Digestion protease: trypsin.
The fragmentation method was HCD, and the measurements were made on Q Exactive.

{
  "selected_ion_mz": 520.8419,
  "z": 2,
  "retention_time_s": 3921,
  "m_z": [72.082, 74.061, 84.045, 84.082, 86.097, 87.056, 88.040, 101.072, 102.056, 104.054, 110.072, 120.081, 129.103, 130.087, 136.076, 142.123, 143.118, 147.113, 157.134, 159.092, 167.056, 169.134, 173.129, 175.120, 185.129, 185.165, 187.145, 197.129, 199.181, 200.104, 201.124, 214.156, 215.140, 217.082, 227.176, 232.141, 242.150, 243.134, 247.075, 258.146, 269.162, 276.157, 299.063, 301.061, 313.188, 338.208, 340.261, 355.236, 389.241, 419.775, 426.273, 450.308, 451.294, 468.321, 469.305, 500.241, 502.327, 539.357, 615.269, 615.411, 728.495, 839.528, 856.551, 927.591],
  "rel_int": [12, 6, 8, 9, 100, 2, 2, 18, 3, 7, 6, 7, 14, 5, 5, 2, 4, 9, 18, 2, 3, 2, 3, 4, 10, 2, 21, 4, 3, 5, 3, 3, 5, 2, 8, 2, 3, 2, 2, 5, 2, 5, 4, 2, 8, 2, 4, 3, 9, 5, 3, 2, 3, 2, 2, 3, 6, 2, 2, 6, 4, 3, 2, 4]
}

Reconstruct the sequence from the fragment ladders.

The neutral mass of the precursor (m/z 520.8419, 2+) is 1039.669 Da.

Reading from the C-terminal end, the y series starts at water plus a proton (19.018):
y1 147.113: +128.095 = K
y2 276.157: +129.044 = E
y3 389.241: +113.084 = L/I
y4 502.327: +113.086 = L/I
y5 615.411: +113.084 = L/I
y6 728.495: +113.084 = L/I
y7 856.551: +128.056 = Q
y8 927.591: +71.040 = A
Taking the last y ion from MH+ leaves 113.09 = L/I

b series, read from the N-terminus, beginning at a proton (1.007):
b2 185.129: +184.122 = a gap that may be A + L/I (this step gives no order)
b3 313.188: +128.059 = Q
b4 426.273: +113.085 = L/I
b5 539.357: +113.084 = L/I

The assignment is IAQILLLEK, and calculation gives its mass as 1039.664 Da. Telling L from I takes more than these masses.

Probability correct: 99%
Interpreted peaks: [(84.045, "imm(E-18)"), (84.082, "imm(K-17)"), (86.097, "imm(L/I)"), (101.072, "imm(Q)"), (102.056, "imm(E)"), (129.103, "y(1)-18"), (130.087, "y(1)-17"), (147.113, "y(1)"), (157.134, "a(2)"), (185.129, "b(2)"), (199.181, "int(IL-28)"), (200.104, "int(AQ)"), (214.156, "int(QI-28)"), (215.140, "int(LE-28)"), (227.176, "int(IL)"), (242.150, "int(QI)"), (243.134, "int(LE)"), (258.146, "y(2)-18"), (276.157, "y(2)"), (313.188, "b(3)"), (340.261, "int(ILL)"), (355.236, "int(QIL)"), (389.241, "y(3)"), (419.775, "y(7)-18(2+)"), (426.273, "b(4)"), (468.321, "int(QILL)"), (469.305, "int(LLLE)"), (502.327, "y(4)"), (539.357, "b(5)"), (615.411, "y(5)"), (728.495, "y(6)"), (839.528, "y(7)-17"), (856.551, "y(7)"), (927.591, "y(8)")]